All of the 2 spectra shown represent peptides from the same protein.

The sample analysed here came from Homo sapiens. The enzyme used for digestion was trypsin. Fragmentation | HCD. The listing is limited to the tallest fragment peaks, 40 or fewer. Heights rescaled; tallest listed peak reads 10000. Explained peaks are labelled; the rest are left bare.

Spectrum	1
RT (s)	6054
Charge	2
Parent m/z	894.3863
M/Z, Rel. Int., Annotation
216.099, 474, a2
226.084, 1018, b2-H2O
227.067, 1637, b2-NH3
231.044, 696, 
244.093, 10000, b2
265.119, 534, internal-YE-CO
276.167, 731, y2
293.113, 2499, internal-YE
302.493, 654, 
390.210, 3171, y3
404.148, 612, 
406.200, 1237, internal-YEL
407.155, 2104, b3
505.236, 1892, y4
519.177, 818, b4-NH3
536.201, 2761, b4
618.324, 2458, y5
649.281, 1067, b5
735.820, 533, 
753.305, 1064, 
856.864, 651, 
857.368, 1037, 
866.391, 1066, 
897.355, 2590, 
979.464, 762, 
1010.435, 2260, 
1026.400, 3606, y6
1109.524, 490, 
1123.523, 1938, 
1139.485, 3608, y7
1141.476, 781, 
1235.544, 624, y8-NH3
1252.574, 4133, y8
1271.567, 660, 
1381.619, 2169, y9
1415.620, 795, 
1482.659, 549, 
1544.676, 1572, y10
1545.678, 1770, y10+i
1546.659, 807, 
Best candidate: DQYELLC(gsh)LDNTR (good, 90%)

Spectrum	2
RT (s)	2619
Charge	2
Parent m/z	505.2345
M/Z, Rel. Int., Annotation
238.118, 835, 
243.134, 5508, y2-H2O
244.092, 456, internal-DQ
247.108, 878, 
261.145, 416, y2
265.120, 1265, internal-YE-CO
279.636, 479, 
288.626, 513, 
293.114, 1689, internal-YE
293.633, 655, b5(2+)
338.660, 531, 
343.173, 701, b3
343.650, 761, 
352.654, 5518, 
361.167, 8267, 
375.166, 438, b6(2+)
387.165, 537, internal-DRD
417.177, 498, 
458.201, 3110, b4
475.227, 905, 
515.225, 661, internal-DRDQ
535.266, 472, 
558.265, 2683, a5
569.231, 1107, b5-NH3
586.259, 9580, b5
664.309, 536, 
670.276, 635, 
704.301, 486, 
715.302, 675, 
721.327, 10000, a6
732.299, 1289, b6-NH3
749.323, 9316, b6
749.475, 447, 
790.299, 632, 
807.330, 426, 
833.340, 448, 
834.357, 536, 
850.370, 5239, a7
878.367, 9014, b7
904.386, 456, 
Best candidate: ADRDQYEL (firm, 98%)

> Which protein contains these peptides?
Serotransferrin (TF, P02787).

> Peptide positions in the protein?
ADRDQYEL (237-244), DQYELLCLDNTR (240-251).

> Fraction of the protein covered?
They account for 15 of the protein's 698 residues (2%).